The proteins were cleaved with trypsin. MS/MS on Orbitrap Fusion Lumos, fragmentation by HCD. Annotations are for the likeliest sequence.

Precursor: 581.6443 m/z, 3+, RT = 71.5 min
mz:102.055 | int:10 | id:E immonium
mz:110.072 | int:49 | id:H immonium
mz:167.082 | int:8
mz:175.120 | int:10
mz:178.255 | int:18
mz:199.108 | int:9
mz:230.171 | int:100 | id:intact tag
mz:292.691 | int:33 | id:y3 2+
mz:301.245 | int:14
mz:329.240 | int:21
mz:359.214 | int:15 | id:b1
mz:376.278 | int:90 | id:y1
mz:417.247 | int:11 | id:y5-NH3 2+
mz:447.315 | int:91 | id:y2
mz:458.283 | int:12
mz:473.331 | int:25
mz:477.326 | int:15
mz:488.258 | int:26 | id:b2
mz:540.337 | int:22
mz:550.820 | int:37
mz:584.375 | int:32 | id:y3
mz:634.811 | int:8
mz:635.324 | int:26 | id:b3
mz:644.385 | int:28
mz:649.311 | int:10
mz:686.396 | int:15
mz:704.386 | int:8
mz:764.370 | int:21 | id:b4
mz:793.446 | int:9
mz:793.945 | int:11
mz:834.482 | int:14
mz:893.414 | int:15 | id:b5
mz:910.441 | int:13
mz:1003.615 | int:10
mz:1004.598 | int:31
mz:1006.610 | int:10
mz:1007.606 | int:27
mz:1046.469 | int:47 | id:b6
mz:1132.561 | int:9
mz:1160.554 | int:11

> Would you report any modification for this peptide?
Affirmative: a TMT 6/10/11-plex tag on the N-terminus, oxidation on H6 and a TMT 6/10/11-plex tag on K10.

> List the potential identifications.
[TMT6plex]-EEFEEH[Oxidation]IHAK[TMT6plex]
Match probability: 90%
Close rivals: none found